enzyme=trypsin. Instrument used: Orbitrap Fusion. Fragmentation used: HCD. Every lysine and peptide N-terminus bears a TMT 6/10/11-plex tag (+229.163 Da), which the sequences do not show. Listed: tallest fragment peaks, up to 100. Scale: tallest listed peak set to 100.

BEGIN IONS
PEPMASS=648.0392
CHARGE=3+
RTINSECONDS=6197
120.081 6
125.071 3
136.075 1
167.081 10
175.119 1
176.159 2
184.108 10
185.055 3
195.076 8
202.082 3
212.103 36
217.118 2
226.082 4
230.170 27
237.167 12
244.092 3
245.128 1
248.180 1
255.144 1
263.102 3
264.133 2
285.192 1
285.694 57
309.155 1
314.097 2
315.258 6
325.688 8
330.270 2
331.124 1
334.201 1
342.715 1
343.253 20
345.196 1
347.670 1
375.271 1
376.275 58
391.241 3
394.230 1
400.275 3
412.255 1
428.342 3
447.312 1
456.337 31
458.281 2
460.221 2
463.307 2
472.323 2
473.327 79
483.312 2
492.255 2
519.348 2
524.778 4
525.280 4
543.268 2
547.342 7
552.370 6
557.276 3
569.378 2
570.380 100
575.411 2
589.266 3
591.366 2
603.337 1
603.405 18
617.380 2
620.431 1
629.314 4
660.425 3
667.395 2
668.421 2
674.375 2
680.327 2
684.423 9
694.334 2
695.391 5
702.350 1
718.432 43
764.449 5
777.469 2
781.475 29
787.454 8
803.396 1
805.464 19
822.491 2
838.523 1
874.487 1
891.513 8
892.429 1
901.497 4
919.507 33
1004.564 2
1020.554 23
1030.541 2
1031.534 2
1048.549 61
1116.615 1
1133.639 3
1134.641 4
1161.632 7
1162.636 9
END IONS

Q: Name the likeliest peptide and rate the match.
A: LLFDSNEIPNPPK
Confidence: 99%

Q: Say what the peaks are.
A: [(376.275, "y1+"), (473.327, "y2+"), (237.167, "y2++"), (570.380, "y3+"), (285.694, "y3++"), (684.423, "y4+"), (342.715, "y4++"), (781.475, "y5+"), (391.241, "y5++"), (343.253, "b1+"), (456.337, "b2+"), (603.405, "b3+"), (718.432, "b4+"), (805.464, "b5+"), (919.507, "b6+"), (1048.549, "b7+"), (1161.632, "b8+"), (552.370, "y3-H2O+"), (667.395, "y4-NH3+"), (334.201, "y4-NH3++"), (764.449, "y5-NH3+"), (787.454, "b5-H2O+"), (901.497, "b6-H2O+"), (1030.541, "b7-H2O+"), (315.258, "a1+"), (428.342, "a2+"), (575.411, "a3+"), (777.469, "a5+"), (891.513, "a6+"), (1020.554, "a7+"), (1133.639, "a8+"), (184.108, "int PN-CO"), (202.082, "int SN"), (212.103, "int PN"), (226.082, "int NE-H2O"), (244.092, "int NE"), (263.102, "int FD"), (309.155, "int PNP"), (331.124, "int SNE"), (120.081, "immonium F"), (230.170, "intact tag"), (1134.641, "a8+ iso1"), (1162.636, "b8+ iso1")]

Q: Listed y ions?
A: y1, y2, y3, y4 and y5.

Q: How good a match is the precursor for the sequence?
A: Error -1.0 ppm vs. calculated m/z 648.0398.